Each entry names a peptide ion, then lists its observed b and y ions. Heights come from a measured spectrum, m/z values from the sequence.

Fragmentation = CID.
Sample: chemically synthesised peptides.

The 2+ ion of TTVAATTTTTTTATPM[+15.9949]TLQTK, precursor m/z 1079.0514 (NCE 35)
376.219 : 0.050 "y3" | 444.245 : 0.010 "b5" | 489.303 : 0.020 "y4" | 590.351 : 0.030 "y5" | 646.341 : 0.020 "b7"
737.386 : 0.020 "y6" | 747.388 : 0.020 "b8" | 834.439 : 1.000 "y7" | 848.436 : 0.040 "b9" | 935.487 : 0.860 "y8"
949.484 : 0.030 "b10" | 978.004 : 0.010 "y19 2+" | 1006.524 : 0.300 "y9" | 1050.531 : 0.050 "b11" | 1107.571 : 0.250 "y10"
1151.579 : 0.030 "b12" | 1208.619 : 0.180 "y11" | 1222.616 : 0.080 "b13" | 1309.667 : 0.170 "y12" | 1323.664 : 0.210 "b14"
1410.714 : 0.110 "y13" | 1511.762 : 0.080 "y14" | 1567.752 : 0.020 "b16" | 1612.810 : 0.040 "y15" | 1713.858 : 0.030 "y16"
1781.884 : 0.060 "b18" | 1909.942 : 0.030 "b19"

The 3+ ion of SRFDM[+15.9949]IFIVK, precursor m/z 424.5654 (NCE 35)
147.113 : 0.120 "y1" | 244.140 : 0.060 "b2" | 246.181 : 0.110 "y2" | 253.670 : 0.210 "y4 2+" | 310.213 : 0.110 "y5 2+"
327.139 : 0.390 "b5 2+" | 359.265 : 0.430 "y3" | 383.730 : 0.460 "y6 2+" | 391.209 : 0.020 "b3" | 441.244 : 0.020 "y7 2+"
457.215 : 0.280 "b7 2+" | 506.334 : 1.000 "y4" | 513.758 : 0.160 "b8 2+" | 514.778 : 0.170 "y8 2+" | 563.292 : 0.140 "b9 2+"
619.418 : 0.230 "y5" | 653.271 : 0.260 "b5" | 766.453 : 0.120 "y6" | 913.424 : 0.020 "b7" | 1026.508 : 0.020 "b8"

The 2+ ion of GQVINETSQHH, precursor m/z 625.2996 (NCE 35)
186.087 : 0.170 "b2" | 285.156 : 0.460 "b3" | 293.136 : 0.030 "y2" | 369.662 : 0.080 "y6 2+" | 398.240 : 0.150 "b4"
421.194 : 0.030 "y3" | 426.683 : 0.050 "y7 2+" | 483.225 : 0.340 "y8 2+" | 508.226 : 0.270 "y4" | 512.283 : 0.040 "b5"
532.760 : 0.870 "y9 2+" | 547.765 : 0.070 "b10 2+" | 596.789 : 0.080 "y10 2+" | 609.274 : 0.440 "y5" | 641.325 : 0.050 "b6"
738.317 : 0.230 "y6" | 742.373 : 0.060 "b7" | 829.405 : 0.030 "b8" | 852.359 : 1.000 "y7" | 957.464 : 0.050 "b9"
965.444 : 0.600 "y8" | 1064.512 : 0.180 "y9" | 1094.522 : 0.090 "b10"

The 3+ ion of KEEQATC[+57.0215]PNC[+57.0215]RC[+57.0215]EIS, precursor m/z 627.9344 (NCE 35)
219.134 : 0.010 "y2" | 344.169 : 0.020 "b6 2+" | 424.184 : 0.030 "b7 2+" | 518.221 : 0.130 "y8 2+" | 529.732 : 0.020 "b9 2+"
586.283 : 0.020 "b5" | 598.236 : 0.040 "y9 2+" | 609.748 : 0.020 "b10 2+" | 648.760 : 0.010 "y10 2+" | 664.308 : 0.010 "y5"
684.279 : 0.020 "y11 2+" | 687.331 : 0.060 "b6" | 767.813 : 0.030 "b12 2+" | 824.339 : 0.030 "y6" | 832.335 : 1.000 "b13 2+"
847.361 : 0.070 "b7" | 888.877 : 0.860 "b14 2+" | 1035.435 : 0.040 "y8"

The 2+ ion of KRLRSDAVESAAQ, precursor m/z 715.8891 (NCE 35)
378.727 : 0.318 "b6 2+" | 414.246 : 0.091 "b7 2+" | 463.780 : 0.091 "b8 2+" | 505.225 : 0.091 "y5" | 528.301 : 1.000 "b9 2+"
554.389 : 0.182 "b4" | 571.817 : 0.045 "b10 2+" | 604.294 : 0.136 "y6" | 607.336 : 0.318 "b11 2+" | 641.421 : 0.136 "b5"
642.855 : 0.909 "b12 2+" | 651.842 : 0.273 "y12 2+" | 675.331 : 0.318 "y7" | 756.448 : 0.682 "b6" | 827.485 : 0.045 "b7"
1146.575 : 0.136 "y11" | 1284.702 : 0.091 "b12"

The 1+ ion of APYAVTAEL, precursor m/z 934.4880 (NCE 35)
261.145 : 0.020 "y2" | 332.182 : 0.170 "y3" | 403.198 : 0.150 "b4" | 433.229 : 0.020 "y4" | 502.266 : 0.300 "b5"
532.298 : 0.070 "y5" | 603.335 : 0.260 "y6" | 674.351 : 0.530 "b7" | 766.398 : 0.020 "y7" | 803.393 : 1.000 "b8"
863.451 : 0.030 "y8"